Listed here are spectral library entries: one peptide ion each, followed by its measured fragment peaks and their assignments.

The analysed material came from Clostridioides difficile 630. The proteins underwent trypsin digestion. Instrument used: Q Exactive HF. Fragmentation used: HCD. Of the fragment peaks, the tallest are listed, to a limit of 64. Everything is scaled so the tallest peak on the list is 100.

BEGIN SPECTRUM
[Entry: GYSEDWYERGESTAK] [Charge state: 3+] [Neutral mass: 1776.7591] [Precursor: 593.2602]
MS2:
mass=102.056;height=10.4 imm. E
mass=110.072;height=6.8
mass=115.087;height=22.5
mass=120.081;height=9.8
mass=129.103;height=27.2 y1-18
mass=130.066;height=4.6
mass=130.087;height=19.1 y1-17
mass=136.076;height=59.0 imm. Y
mass=143.082;height=19.9
mass=147.113;height=29.2 y1
mass=148.076;height=30.1
mass=159.092;height=17.5 imm. W
mass=159.113;height=17.1
mass=171.077;height=5.0
mass=175.119;height=7.2
mass=187.108;height=8.3
mass=188.103;height=6.0
mass=193.097;height=100.0 a2
mass=198.087;height=5.9
mass=199.181;height=5.9
mass=216.098;height=6.5
mass=217.082;height=5.4
mass=218.150;height=9.0 y2
mass=221.085;height=9.1
mass=235.121;height=16.7
mass=239.093;height=10.6
mass=263.102;height=8.7
mass=285.010;height=27.0
mass=299.062;height=13.3
mass=301.116;height=3.1
mass=305.979;height=5.5
mass=355.070;height=77.8
mass=381.208;height=5.7
mass=406.229;height=5.8 y4
mass=422.720;height=5.7
mass=433.223;height=4.3
mass=490.195;height=3.1
mass=503.257;height=12.0
mass=613.792;height=16.1 y10^2
mass=632.301;height=25.8
mass=649.330;height=8.6
mass=671.306;height=13.6 y11^2
mass=680.330;height=8.8
mass=697.855;height=21.7
mass=711.413;height=6.8
mass=720.302;height=4.9
mass=726.823;height=3.1 y12-18^2
mass=731.370;height=11.7 y7-17
mass=735.824;height=14.2 y12^2
mass=779.343;height=27.8 y13^2
mass=785.346;height=5.3
mass=785.842;height=6.0
mass=840.424;height=6.1
mass=858.485;height=23.4
mass=866.403;height=14.2
mass=919.451;height=6.4
mass=960.500;height=6.8
mass=971.567;height=6.1
mass=990.486;height=5.1
mass=995.445;height=8.0
mass=1040.510;height=7.2 y9
mass=1047.505;height=28.2
mass=1159.518;height=3.1
mass=1160.590;height=15.1
END SPECTRUM
Match confidence: 99%

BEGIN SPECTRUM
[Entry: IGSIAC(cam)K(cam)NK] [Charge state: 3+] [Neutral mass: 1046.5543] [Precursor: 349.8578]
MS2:
mass=104.053;height=6.6
mass=110.072;height=11.5
mass=112.087;height=4.7
mass=113.071;height=11.4
mass=119.049;height=5.2
mass=120.081;height=18.0
mass=129.103;height=100.0 y1-18
mass=130.087;height=32.3 y1-17
mass=131.082;height=16.3 y2^2
mass=136.076;height=66.7
mass=136.087;height=5.1
mass=141.066;height=5.6
mass=141.102;height=4.0
mass=143.118;height=10.6 a2
mass=147.113;height=35.9 y1
mass=159.077;height=8.7
mass=166.061;height=5.4
mass=171.113;height=5.7 b2
mass=173.129;height=20.3
mass=175.119;height=20.1
mass=181.110;height=8.9
mass=185.165;height=4.4
mass=186.124;height=6.4
mass=192.077;height=13.0
mass=201.123;height=4.5
mass=209.104;height=35.6
mass=212.139;height=9.6
mass=213.160;height=4.9
mass=226.118;height=6.8
mass=237.135;height=4.1
mass=240.135;height=17.7 b3-18
mass=247.144;height=4.4
mass=260.149;height=6.3
mass=261.156;height=13.6 y2
mass=262.118;height=4.5
mass=278.153;height=16.6
mass=292.165;height=5.0
mass=308.172;height=24.9
mass=314.186;height=20.8
mass=318.156;height=4.5
mass=329.128;height=5.2
mass=339.173;height=6.3 y5^2
mass=359.205;height=14.5
mass=385.719;height=6.8
mass=386.212;height=7.2
mass=391.239;height=4.4
mass=394.722;height=61.2
mass=403.232;height=6.9
mass=408.225;height=31.6
mass=421.260;height=9.3
mass=439.233;height=4.9 y7^2
mass=444.257;height=40.2
mass=446.273;height=5.7 y3
mass=490.306;height=13.3
mass=518.309;height=5.4
mass=519.291;height=4.6
mass=536.320;height=21.0
mass=599.328;height=9.2
mass=606.306;height=17.7 y4
mass=632.327;height=5.0
mass=677.341;height=37.8 y5
mass=700.374;height=10.7
mass=771.411;height=6.4
mass=790.423;height=4.3 y6
END SPECTRUM
Match confidence: 90%

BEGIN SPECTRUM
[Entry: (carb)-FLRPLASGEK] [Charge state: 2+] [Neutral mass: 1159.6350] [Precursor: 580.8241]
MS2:
mass=102.056;height=28.8 imm. E
mass=120.081;height=53.1 imm. F
mass=129.103;height=86.0 y1-18
mass=130.087;height=86.2 y1-17
mass=136.076;height=10.4
mass=143.118;height=24.2
mass=147.113;height=100.0 y1
mass=163.087;height=28.2 a1
mass=169.097;height=10.3
mass=173.128;height=10.5
mass=177.102;height=6.2
mass=183.150;height=9.9
mass=186.087;height=15.8
mass=187.071;height=6.4 internal GE
mass=191.082;height=22.7 b1
mass=205.097;height=21.0
mass=233.164;height=9.3
mass=240.134;height=14.3
mass=253.166;height=10.8
mass=258.145;height=25.3 y2-18
mass=261.158;height=4.7
mass=262.119;height=47.7
mass=276.155;height=12.2 y2
mass=282.180;height=5.6 internal PLA
mass=305.965;height=4.9
mass=306.001;height=5.3
mass=333.176;height=21.6 y3
mass=347.207;height=27.7
mass=417.263;height=4.8
mass=420.207;height=25.1 y4
mass=453.238;height=5.1
mass=460.267;height=36.1 b3
mass=485.785;height=5.5 y9^2
mass=491.247;height=16.2 y5
mass=504.267;height=4.9
mass=540.269;height=12.6
mass=550.318;height=12.9
mass=552.405;height=11.4
mass=559.323;height=68.3
mass=571.820;height=15.0 precursor-18^2
mass=572.314;height=27.3 precursor-17^2
mass=642.410;height=4.8 a5
mass=670.407;height=17.6 b5
mass=701.384;height=44.4 y7
mass=713.447;height=11.8 a6
mass=741.441;height=36.9 b6
mass=785.443;height=56.8
mass=800.479;height=11.3 a7
mass=828.475;height=22.9 b7
mass=840.457;height=12.6 y8-17
mass=842.482;height=10.2
mass=857.494;height=23.8 y8
mass=860.492;height=4.5
mass=885.494;height=57.1 b8
mass=905.473;height=12.5
mass=943.528;height=12.6
mass=969.523;height=5.8
mass=970.560;height=4.5 y9
mass=971.536;height=23.1
mass=986.542;height=63.7 a9
mass=989.552;height=4.8
mass=997.516;height=6.2 b9-17
mass=1014.538;height=73.5 b9
mass=1032.546;height=10.9
END SPECTRUM
Match confidence: 90%